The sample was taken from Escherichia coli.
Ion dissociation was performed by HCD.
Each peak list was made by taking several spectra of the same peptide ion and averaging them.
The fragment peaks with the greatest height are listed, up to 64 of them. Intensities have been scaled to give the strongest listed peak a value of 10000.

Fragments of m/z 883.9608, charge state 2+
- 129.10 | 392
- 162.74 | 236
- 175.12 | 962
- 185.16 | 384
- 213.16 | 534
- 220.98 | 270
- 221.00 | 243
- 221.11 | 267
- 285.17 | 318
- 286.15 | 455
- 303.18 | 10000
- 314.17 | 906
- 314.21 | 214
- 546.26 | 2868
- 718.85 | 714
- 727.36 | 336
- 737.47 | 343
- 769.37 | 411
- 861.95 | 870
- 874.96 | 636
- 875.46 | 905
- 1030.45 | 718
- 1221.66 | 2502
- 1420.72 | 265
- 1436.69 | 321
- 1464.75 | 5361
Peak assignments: y1 +R = 175.12; y2 +Q = 303.18; y5 +AGD = 546.26; y10 = 1030.45; y14²⁺ = 727.36; b2 +LV = 213.16; b3 +T = 314.21; b7 = 737.47; b12 = 1221.66; b15 +AGD = 1464.75; y2-H2O = 285.17; y2-NH3 = 286.15; y14-NH3 = 1436.69; y14-NH3²⁺ = 718.85; y15-NH3²⁺ = 769.37; a2 = 185.16; precursor-H2O²⁺ = 874.96; precursor-NH3²⁺ = 875.46
Candidates:
1. LVTPGIRPQGSDAGDQR: 0.90
Chemical formula: C73H123N25O26 | Theoretical neutral mass: 1765.9071 Da